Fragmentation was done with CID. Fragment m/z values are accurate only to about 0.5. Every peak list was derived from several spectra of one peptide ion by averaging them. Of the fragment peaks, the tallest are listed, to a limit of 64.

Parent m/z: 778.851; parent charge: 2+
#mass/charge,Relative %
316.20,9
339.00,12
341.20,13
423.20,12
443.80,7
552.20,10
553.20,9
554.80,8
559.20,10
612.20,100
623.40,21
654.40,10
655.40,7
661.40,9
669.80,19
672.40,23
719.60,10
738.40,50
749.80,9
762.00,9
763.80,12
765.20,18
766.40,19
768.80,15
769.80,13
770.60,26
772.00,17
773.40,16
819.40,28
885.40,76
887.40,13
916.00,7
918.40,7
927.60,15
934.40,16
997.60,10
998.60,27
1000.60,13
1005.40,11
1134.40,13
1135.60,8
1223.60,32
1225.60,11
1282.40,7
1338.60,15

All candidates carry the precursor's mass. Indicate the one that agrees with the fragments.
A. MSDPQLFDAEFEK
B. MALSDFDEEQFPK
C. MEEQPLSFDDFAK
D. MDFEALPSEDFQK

(A)
Matches (b and y ions) = 16 for A, 1 for B, 0 for C and 3 for D.

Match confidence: 0.99
Ions assigned: {"b3-H2O+": 316.20, "y3+": 423.20, "y4+": 552.20, "y9-H2O++": 554.80, "b5+": 559.20, "y10++": 612.20, "y5+": 623.40, "y11++": 669.80, "b6+": 672.40, "y6+": 738.40, "b7+": 819.40, "y7+": 885.40, "b8+": 934.40, "y8+": 998.60, "b9+": 1005.40, "b10+": 1134.40, "b10+ isotope": 1135.60, "y10+": 1223.60, "y11+": 1338.60}